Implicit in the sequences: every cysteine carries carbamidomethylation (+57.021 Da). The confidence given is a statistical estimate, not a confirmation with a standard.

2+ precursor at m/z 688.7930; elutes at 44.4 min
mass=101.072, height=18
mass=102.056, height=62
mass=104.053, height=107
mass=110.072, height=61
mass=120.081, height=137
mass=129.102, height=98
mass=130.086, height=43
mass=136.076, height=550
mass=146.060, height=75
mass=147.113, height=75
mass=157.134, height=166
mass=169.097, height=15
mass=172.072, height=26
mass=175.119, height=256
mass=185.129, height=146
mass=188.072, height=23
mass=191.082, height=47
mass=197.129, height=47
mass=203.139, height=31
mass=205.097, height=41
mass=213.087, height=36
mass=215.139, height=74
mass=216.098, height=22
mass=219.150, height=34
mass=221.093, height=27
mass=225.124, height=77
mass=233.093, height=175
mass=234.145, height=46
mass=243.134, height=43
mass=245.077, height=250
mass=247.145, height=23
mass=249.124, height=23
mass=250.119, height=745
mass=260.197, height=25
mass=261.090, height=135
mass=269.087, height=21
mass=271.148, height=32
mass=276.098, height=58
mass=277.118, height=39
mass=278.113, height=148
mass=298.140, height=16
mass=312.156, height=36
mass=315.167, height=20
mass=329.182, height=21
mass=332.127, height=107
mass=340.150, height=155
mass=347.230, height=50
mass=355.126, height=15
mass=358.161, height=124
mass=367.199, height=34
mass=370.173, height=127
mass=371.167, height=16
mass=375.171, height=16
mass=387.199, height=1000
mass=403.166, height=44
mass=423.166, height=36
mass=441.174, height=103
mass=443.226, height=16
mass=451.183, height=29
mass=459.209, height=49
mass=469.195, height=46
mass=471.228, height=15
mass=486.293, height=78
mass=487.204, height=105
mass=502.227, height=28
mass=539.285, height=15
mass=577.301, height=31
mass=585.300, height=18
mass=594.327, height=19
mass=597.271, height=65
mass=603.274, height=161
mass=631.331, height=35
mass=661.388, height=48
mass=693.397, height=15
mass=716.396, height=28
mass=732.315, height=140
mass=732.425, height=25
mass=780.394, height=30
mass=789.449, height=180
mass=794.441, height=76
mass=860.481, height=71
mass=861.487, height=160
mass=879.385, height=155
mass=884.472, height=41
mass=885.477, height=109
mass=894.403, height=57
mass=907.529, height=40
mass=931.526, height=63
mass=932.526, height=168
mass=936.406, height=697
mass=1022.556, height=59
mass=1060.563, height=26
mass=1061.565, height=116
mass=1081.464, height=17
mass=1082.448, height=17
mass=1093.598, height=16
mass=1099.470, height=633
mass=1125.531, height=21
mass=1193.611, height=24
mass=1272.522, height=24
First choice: NYYGFETDPDR (prob. 0.99)
Theoretical neutral mass: 1375.5681 Da
Bond coverage: 8 of 10
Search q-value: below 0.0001
From protein: diguanylate cyclase (FUT82_06215, A0A0B7GW89)
Residues: 91-101
What each peak is: immonium E at 102.056; immonium F at 120.081; immonium Y at 136.076; y1 at 175.119; internal GF at 205.097; internal DP at 213.087; internal YG at 221.093; internal FE-CO at 249.124; a2 at 250.119; b2-NH3 at 261.090; internal FE at 277.118; b2 at 278.113; y3-NH3 at 370.173; y3 at 387.199; b3-H2O at 423.166; b3 at 441.174; y4 at 502.227; y5 at 603.274; y6 at 732.315; y7 at 879.385; y8 at 936.406; y9-H2O at 1081.464; y9-NH3 at 1082.448; y9 at 1099.470
Probable co-eluting peptide: AIMEAAGATNVLSK [z=2] - y1 at 147.113; b2 at 185.129; y2 at 234.145; y3 at 347.230; y6 at 661.388; y7 at 732.425; y8 at 789.449; y9 at 860.481; y10 at 931.526; y11 at 1060.563

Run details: Cell pellets lysed in SDS/DTT with heating and sonication, FASP digestion with trypsin, desalted; nanoLC on a 50 cm C18 column with a 90 min gradient; Q Exactive data-dependent top-10 HCD. Conditions of this sample: organism: Treponema phagedenis; material: cell pellet. Proteolysis: trypsin. MS used: Q Exactive.